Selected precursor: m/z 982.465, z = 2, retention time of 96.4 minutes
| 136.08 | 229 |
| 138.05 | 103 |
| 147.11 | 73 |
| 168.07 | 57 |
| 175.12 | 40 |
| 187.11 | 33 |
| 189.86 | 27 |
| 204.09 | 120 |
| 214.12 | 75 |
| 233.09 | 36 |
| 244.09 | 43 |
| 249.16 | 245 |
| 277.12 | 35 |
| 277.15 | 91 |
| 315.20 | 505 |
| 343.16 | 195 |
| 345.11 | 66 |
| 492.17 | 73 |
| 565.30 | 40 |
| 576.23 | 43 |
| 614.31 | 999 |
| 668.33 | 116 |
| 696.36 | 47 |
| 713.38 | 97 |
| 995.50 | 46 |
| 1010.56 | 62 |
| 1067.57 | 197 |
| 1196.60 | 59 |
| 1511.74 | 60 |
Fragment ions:
136.08 → imm Y
147.11 → y1
249.16 → a2
277.15 → b2
315.20 → y3
345.11 → int DDN
492.17 → int DDNF
614.31 → y6
696.36 → y7-NH3
713.38 → y7
1010.56 → y10
1067.57 → y11
1196.60 → y12
Assignment: YIDDNFEGPSLVPSDPAK
Confidence in the match: probable, 90%
Other candidates: n/a
Theoretical neutral mass: 1962.9211 Da
Share of listed intensity explained: 72%
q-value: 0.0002
Order not shown by the fragments: Y1-I2, D3-F6, P9-L11, P13-D15, P16-A17

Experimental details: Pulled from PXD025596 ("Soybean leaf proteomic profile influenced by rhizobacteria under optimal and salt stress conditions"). Derived from Glycine max. Recorded for this sample: material: leaf; setting: growth chamber, vermiculite; time: 28 days after planting. Protease: trypsin. Source instrument: Q Exactive HF.